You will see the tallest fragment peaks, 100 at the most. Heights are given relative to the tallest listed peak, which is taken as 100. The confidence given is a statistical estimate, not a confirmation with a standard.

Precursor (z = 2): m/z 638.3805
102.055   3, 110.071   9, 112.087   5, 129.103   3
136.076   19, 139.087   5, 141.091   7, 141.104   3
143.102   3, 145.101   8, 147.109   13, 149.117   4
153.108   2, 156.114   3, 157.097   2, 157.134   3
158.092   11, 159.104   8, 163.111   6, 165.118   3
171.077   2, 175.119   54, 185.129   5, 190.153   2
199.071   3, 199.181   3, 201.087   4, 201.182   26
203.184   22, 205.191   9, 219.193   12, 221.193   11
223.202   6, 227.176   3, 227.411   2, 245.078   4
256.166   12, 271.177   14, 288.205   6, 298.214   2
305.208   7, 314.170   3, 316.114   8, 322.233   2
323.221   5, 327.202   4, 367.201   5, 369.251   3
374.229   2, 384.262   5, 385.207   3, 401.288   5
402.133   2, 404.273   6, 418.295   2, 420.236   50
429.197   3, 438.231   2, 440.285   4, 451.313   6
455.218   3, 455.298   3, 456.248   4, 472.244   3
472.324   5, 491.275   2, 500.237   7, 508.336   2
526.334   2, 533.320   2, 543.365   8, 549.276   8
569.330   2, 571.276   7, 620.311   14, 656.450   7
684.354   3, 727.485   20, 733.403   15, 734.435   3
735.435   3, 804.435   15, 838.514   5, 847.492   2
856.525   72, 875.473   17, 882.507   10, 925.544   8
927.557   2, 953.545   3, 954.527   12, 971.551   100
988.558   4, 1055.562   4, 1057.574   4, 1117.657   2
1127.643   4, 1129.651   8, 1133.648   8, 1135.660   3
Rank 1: (itraq8)-N(deam)EALAALLR
Confidence: 99%
Modified residues: an iTRAQ 8-plex tag on the N-terminus and deamidation on N1
Monoisotopic mass: 1274.7501 Da
Error: -2.9 ppm
Explained intensity: 58%
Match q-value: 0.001
Observed mass: 1274.746 Da
Peak labels:
m/z 102.055: imm E
m/z 112.087: imm R-NH3
m/z 157.134: int. AL-CO
m/z 158.092: y1-NH3
m/z 175.119: y1
m/z 185.129: int. AL
m/z 199.181: int. LL-CO
m/z 201.087: int. EA
m/z 227.176: int. LL
m/z 256.166: int. ALA
m/z 271.177: y2-NH3
m/z 288.205: y2
m/z 298.214: int. ALL
m/z 314.170: int. EAL
m/z 327.202: int. ALAA
m/z 369.251: int. LAAL
m/z 384.262: y3-NH3
m/z 385.207: int. EALA
m/z 401.288: y3
m/z 420.236: b1
m/z 455.298: y4-NH3
m/z 472.324: y4
m/z 526.334: y5-NH3
m/z 543.365: y5
m/z 549.276: b2
m/z 620.311: b3
m/z 656.450: y6
m/z 727.485: y7
m/z 733.403: b4
m/z 804.435: b5
m/z 838.514: y8-H2O
m/z 856.525: y8
m/z 875.473: b6
m/z 971.551: b7-NH3
m/z 988.558: b7

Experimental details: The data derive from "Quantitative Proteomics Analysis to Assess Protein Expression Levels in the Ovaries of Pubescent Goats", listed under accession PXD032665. The sample is from Capra hircus. Conditions of this sample: strain: Anhui white goat; material: ovary; itraq mix: prepubertal and pubertal ovaries. Protease: trypsin. The spectra were recorded on Q Exactive HF.